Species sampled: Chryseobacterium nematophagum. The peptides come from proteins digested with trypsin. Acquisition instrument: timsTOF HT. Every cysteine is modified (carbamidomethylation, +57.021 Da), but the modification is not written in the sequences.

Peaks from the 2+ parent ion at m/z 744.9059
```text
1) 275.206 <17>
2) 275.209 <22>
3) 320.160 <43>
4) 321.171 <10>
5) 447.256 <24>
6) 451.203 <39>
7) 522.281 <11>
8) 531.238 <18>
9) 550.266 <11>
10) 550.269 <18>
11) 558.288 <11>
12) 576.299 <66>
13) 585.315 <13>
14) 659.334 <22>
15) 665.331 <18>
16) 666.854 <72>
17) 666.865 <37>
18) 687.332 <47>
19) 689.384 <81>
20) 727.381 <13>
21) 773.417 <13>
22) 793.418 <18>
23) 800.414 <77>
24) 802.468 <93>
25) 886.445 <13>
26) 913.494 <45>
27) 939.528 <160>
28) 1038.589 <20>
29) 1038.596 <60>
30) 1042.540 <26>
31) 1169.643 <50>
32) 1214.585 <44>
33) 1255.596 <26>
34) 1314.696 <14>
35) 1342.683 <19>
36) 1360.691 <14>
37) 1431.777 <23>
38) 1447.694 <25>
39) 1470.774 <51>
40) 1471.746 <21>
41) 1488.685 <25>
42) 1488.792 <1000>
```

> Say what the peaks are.
y2 275.209; y4 447.256; y5 576.299; y6 689.384; y7 802.468; y8 939.528; y9 1038.596; y10 1169.643; y10++ 585.315; y11++ 666.854; y12 1431.777; b3 320.160; b4 451.203; b5 550.269; b6 687.332; b7 800.414; b8 913.494; b9 1042.540; b11 1214.585; b12 1342.683; y5-H2O 558.288; y11-H2O 1314.696; a6 659.334; precursor 1488.792; int YMVH 531.238

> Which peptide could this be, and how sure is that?
- GVYMVHIIQ[Deamidated]GDKK, very high, 99%

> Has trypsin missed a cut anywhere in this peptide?
The enzyme failed to cut after K12, giving a count of 1.

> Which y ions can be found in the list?
y2, y4, y5, y6, y7, y8, y9, y10, y11 and y12.